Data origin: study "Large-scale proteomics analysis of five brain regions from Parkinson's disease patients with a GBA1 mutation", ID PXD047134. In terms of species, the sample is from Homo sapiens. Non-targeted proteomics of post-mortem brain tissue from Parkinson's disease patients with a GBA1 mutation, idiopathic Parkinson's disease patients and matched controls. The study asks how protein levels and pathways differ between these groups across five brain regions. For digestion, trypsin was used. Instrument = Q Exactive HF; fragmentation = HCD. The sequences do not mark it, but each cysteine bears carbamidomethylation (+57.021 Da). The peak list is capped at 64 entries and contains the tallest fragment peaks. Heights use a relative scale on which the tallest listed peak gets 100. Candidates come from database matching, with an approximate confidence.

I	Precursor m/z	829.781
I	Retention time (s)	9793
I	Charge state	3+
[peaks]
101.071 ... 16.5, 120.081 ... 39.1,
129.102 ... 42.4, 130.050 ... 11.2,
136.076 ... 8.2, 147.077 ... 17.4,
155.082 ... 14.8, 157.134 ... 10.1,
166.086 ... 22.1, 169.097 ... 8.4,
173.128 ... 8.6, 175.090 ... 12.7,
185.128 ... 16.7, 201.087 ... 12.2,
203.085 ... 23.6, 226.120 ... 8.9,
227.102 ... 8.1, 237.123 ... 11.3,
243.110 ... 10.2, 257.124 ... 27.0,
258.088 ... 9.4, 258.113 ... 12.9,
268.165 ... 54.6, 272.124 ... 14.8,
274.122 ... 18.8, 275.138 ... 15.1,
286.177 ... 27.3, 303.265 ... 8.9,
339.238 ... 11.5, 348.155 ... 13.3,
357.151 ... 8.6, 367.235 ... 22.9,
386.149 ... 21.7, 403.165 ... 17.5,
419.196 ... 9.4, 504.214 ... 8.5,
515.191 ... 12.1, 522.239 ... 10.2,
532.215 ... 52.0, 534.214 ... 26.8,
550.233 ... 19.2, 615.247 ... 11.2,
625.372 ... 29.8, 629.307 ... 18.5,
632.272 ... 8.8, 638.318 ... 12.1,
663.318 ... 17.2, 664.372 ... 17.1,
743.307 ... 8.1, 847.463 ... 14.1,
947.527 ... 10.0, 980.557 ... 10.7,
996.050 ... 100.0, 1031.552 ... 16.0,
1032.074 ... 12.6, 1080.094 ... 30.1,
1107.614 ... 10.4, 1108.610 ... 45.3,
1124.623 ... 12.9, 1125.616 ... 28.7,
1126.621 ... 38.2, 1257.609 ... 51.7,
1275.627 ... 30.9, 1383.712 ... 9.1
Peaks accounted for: y9 at 980.557 | y11^2 at 625.372 | y15^2 at 847.463 | y17^2 at 947.527 | y18^2 at 996.050 | y20^2 at 1080.094 | y21^2 at 1108.610 | b3 at 272.124 | b8-H2O at 663.318 | int GPA at 226.120
Potential peptides:
  N[Deamidated]GVGPAPSLSELDLRPPSPINLSR 0.85
Mods: deamidation on N1 | Elemental formula: C108H179N31O36 | Explained intensity: 22% | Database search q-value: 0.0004 | Organism: Homo sapiens